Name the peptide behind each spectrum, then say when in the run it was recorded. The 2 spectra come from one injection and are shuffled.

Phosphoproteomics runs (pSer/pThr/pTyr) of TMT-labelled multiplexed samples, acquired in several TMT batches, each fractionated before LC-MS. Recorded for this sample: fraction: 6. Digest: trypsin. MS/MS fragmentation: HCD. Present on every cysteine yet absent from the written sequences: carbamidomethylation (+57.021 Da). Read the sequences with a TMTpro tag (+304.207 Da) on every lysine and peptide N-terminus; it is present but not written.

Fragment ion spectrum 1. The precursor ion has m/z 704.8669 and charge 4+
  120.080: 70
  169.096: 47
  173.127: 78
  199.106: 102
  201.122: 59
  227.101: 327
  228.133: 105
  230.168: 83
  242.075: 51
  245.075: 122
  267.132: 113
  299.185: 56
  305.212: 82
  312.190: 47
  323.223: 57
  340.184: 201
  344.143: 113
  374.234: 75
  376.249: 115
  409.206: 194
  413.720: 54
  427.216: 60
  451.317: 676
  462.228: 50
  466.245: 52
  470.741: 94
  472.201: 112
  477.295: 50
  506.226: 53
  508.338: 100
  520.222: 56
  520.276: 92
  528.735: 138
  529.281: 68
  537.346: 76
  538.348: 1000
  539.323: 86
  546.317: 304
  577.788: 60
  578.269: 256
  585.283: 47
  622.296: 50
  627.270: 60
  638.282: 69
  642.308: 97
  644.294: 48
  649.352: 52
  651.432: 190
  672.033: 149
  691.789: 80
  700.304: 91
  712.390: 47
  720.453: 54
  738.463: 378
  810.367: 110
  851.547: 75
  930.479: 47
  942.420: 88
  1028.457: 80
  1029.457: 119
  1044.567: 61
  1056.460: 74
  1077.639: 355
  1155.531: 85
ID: ATS(ph)PSNNVDEVQIPEISLSK [near certain]
Labelled peaks: 538.348 -> y2, 451.317 -> y1, 738.463 -> y4, 1077.639 -> y7, 227.101 -> int PE, 546.317 -> b3-H3PO4, 340.184 -> int IPE, 651.432 -> y3, 245.075 -> int DE, 376.249 -> b1, 344.143 -> int VDE, 472.201 -> int DEVQ, 810.367 -> b5-H2O, 228.133 -> int VQ, 199.106 -> int PE-CO, 942.420 -> b6, 539.323 -> y7^2, 1155.531 -> b8, 305.212 -> cleaved tag, 173.127 -> int IS-CO, 851.547 -> y5, 1056.460 -> b7, 627.270 -> int PSNNVD, 427.216 -> int PEIS, 201.122 -> int IS, 720.453 -> y4-H2O, 477.295 -> b2, 644.294 -> b3
Elution time: 134.5 minutes

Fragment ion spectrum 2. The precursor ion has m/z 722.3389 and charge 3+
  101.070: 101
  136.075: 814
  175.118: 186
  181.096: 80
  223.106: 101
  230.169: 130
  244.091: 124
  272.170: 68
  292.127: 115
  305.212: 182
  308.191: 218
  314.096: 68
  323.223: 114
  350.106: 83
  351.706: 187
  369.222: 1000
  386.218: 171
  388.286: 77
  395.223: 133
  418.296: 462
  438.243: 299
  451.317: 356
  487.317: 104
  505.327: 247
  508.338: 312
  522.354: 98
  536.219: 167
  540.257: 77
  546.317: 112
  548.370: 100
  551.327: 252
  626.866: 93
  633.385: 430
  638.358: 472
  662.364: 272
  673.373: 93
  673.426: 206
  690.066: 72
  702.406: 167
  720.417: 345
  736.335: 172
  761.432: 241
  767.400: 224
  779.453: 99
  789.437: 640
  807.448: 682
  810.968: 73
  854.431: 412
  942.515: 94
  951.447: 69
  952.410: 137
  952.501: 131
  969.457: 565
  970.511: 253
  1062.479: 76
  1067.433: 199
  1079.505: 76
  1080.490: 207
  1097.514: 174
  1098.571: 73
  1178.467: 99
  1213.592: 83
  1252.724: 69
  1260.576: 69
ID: LSQSSYQDSESLS(ph)PPR [near certain]
Labelled peaks: 369.222 -> y3, 136.075 -> Imm-Y, 807.448 -> b5, 789.437 -> b5-H2O, 969.457 -> y9-H3PO4, 638.358 -> y6-H3PO4, 418.296 -> b1, 633.385 -> b3, 854.431 -> y8-H3PO4, 720.417 -> b4, 438.243 -> y4-H3PO4, 970.511 -> b6, 551.327 -> y5-H3PO4, 505.327 -> b2, 767.400 -> y7-H3PO4, 1067.433 -> y9, 175.118 -> y1, 305.212 -> cleaved tag, 1097.514 -> y10-H3PO4, 736.335 -> y6, 536.219 -> y4, 702.406 -> b4-H2O, 952.410 -> y8, 952.501 -> b6-H2O, 244.091 -> int QD, 292.127 -> int YQ, 487.317 -> b2-H2O, 101.070 -> Imm-Q, 1178.467 -> y10-NH3, 779.453 -> a5, 942.515 -> a6, 1213.592 -> b8, 1098.571 -> b7, 1260.576 -> y11-H3PO4, 272.170 -> y2
Elution time: 82.2 minutes